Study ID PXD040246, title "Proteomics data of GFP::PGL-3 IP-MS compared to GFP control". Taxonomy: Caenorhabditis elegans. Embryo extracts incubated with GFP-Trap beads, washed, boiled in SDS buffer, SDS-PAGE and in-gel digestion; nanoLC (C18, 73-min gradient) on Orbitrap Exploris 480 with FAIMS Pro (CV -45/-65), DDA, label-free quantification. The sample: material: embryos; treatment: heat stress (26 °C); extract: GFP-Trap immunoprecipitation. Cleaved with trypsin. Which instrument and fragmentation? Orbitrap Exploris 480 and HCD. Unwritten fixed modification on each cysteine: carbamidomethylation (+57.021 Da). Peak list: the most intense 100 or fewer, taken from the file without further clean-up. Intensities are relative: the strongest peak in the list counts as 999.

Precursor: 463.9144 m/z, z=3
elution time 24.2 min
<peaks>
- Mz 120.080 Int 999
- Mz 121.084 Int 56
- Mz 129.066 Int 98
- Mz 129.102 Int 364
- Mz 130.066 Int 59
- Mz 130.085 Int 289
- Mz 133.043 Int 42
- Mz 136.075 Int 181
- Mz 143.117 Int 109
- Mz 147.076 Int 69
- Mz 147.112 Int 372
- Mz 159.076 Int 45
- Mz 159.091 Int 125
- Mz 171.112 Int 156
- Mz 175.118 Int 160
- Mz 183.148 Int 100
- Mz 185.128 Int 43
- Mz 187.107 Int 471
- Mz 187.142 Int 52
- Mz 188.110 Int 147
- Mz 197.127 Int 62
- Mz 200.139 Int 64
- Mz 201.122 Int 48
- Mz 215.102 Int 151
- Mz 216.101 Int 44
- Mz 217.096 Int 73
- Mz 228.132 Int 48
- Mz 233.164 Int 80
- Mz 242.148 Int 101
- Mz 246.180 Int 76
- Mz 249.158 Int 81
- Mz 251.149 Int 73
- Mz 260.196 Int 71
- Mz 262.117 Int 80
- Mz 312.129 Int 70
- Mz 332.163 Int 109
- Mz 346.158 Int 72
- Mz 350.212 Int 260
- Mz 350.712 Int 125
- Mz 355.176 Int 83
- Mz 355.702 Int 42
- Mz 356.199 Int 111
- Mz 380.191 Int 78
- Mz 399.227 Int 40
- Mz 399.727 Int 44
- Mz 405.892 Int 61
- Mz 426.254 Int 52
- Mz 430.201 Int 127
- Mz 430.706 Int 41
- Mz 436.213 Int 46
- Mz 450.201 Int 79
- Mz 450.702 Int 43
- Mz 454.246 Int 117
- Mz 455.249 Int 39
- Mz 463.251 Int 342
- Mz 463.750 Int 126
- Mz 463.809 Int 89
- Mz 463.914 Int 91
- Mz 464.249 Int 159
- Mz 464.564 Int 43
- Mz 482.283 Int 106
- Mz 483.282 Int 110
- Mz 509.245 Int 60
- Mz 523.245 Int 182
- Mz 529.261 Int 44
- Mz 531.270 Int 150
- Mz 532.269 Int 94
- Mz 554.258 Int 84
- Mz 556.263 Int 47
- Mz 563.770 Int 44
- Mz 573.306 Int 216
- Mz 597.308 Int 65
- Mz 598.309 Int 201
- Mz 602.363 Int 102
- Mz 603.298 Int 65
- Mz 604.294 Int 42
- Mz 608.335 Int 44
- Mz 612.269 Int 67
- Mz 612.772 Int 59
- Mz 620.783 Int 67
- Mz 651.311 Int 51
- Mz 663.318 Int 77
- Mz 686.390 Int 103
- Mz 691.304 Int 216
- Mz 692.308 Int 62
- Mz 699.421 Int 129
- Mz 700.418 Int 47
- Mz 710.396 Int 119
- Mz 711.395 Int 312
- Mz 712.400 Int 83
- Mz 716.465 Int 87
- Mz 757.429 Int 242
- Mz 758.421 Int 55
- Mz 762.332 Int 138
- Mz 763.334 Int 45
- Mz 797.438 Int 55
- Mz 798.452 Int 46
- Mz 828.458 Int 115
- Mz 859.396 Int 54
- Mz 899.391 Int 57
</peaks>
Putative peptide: SSHLEHPAWVVK
Assignment confidence: 99%
Modifications: none
Elemental formula: C64H96N18O17
Calculated mass: 1388.7201 Da
Precursor error: +0.9 ppm
Explained intensity: 31%
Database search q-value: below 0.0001
Source protein: Transgelin (cpn-2, O44788)
Species: Caenorhabditis elegans
What each peak is: 129.10 = y1-H2O; 130.09 = y1-NH3; 147.08 = a2; 147.11 = y1; 159.09 = immonium W; 246.18 = y2; 312.13 = b3; 346.16 = b6^2; 350.21 = y6^2; 350.71 = y6^2 13C; 355.18 = internal-PAW; 380.19 = internal-HLE; 405.89 = y10^3; 430.20 = b8^2; 430.71 = b8^2 13C; 454.25 = internal-PAWV; 455.25 = internal-PAWV 13C; 463.91 = parent^3; 523.25 = b9^2; 554.26 = b5; 563.77 = b10-H2O^2; 602.36 = y5; 608.34 = y10^2; 663.32 = a6; 691.30 = b6; 692.31 = b6 13C; 699.42 = y6; 700.42 = y6 13C; 859.40 = b8